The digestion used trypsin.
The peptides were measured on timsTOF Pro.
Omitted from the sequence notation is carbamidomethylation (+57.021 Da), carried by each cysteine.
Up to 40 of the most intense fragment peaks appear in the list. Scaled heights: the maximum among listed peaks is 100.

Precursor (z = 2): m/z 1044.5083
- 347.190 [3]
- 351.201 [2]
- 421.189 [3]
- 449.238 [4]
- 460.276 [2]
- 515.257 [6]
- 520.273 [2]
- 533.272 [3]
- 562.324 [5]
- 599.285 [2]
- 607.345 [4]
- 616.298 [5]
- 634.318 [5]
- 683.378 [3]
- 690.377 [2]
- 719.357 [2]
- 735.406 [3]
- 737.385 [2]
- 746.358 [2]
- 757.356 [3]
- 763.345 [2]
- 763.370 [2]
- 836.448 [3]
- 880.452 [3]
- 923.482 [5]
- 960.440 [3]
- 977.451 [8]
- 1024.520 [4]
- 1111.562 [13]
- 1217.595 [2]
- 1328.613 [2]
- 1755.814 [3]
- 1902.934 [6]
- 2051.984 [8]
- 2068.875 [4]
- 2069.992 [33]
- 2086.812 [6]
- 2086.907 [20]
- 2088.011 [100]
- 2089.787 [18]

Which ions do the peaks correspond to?
347.190 (y3 +EAK), 460.276 (y4 +L), 607.345 (y5 +F), 735.406 (y6 +Q), 836.448 (y7 +T), 923.482 (y8 +S), 1024.520 (y9 +T), 1111.562 (y10 +S), 1902.934 (y17), 533.272 (b5), 634.318 (b6 +T), 763.370 (b7 +E), 977.451 (b9 +DV), 515.257 (b5-H2O), 960.440 (b9-NH3), 2088.011 (parent)

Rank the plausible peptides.
GQFSLTEDVSTSTQFLEAK - 0.99
Looks chimeric with: YTLAIQAADMEGNGLTSFGK [z=2] - 351.201 (y3), 449.238 (b4), 562.324 (b5), 690.377 (b6), 880.452 (y9)